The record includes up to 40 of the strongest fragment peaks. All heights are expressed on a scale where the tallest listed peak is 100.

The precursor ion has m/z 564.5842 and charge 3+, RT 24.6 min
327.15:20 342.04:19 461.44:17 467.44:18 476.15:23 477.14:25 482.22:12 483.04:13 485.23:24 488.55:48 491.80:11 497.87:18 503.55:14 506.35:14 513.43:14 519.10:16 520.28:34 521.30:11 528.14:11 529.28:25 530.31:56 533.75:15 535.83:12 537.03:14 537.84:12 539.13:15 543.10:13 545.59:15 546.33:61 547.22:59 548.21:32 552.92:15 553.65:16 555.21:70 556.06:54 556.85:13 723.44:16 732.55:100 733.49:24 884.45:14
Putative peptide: LDPNDPAAQM[+15.9949]QNSM[+15.9949]K
Conf.: 90%
Modified residues: oxidation on M10 and oxidation on M14 | Chemical formula: C67H110N20O27S2 | Precursor error: +1.0 ppm | Share of listed intensity explained: 21% | Cleavages seen: 3 of 14 | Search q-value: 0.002 | Observed mass: 1690.731 Da | Stretches of unproven order: L1-D2, P3-D5, P6-A7, A8-K15
Peak assignments: 485.23 is y8^2+, 555.21 is b5, 723.44 is b7 or y13-H2O^2+, 732.55 is y13^2+

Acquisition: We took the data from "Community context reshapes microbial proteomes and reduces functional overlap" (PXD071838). Digestion: trypsin. Ions fragmented via CID. Fragment tolerance: 0.5 m/z.